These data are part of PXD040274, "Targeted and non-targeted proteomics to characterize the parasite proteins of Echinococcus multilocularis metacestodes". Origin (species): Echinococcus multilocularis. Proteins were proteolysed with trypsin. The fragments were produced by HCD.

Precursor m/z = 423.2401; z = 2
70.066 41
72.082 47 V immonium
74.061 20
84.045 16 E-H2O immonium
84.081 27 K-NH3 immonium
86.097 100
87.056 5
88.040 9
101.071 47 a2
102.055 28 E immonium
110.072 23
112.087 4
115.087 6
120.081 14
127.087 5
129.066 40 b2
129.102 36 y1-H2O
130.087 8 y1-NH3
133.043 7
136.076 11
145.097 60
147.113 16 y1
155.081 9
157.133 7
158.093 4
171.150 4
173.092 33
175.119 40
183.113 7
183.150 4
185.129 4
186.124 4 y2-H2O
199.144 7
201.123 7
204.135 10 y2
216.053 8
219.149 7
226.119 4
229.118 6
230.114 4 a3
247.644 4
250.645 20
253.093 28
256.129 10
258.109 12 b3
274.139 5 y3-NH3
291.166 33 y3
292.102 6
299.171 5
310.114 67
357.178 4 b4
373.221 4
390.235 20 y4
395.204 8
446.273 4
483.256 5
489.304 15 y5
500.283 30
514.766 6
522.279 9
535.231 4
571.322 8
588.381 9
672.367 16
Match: GAEVVVSGK
P(correct): 99%
Other candidates: none
Elemental formula: C36H64N10O13
Bond coverage: 7 of 8
Organism: Echinococcus multilocularis
Stretches of unproven order: G1-A2